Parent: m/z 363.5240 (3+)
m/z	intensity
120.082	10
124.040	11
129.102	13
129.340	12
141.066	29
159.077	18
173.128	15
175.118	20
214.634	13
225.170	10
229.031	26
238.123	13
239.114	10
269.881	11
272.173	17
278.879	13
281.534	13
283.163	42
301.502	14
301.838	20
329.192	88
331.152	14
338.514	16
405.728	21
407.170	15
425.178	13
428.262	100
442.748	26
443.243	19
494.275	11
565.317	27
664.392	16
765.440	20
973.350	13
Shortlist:
1. GEHTVHVGPR (confidence 99%)
Mods: none | Molecular formula: C46H73N17O14 | Calculated mass: 1087.5523 Da | Mass error: -1.9 ppm | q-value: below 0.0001 | From protein: C2 calcium-dependent domain-containing protein 4C (C2CD4C, Q8TF44) | Precursor neutral mass: 1087.550 Da | Stretches of unproven order: G1-E2
Fragment assignments:
120.082	10	none
124.040	11	none
129.102	13	none
129.340	12	none
141.066	29	none
159.077	18	a2
173.128	15	none
175.118	20	y1
214.634	13	y4²⁺
225.170	10	none
229.031	26	none
238.123	13	none
239.114	10	int HT
269.881	11	none
272.173	17	y2
278.879	13	none
281.534	13	none
283.163	42	y5²⁺
301.502	14	y8³⁺
301.838	20	none
329.192	88	y3
331.152	14	b6²⁺
338.514	16	none
405.728	21	none
407.170	15	b4-H2O
425.178	13	b4
428.262	100	y4
442.748	26	y8-H2O²⁺
443.243	19	y8-NH3²⁺
494.275	11	none
565.317	27	y5
664.392	16	y6
765.440	20	y7
973.350	13	none

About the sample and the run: Sample from Homo sapiens. Sample details: material: frontal cortex; clinical group: Alzheimer's disease. Peptides were produced with trypsin as the protease. Instrument = Orbitrap Eclipse; fragmentation = HCD.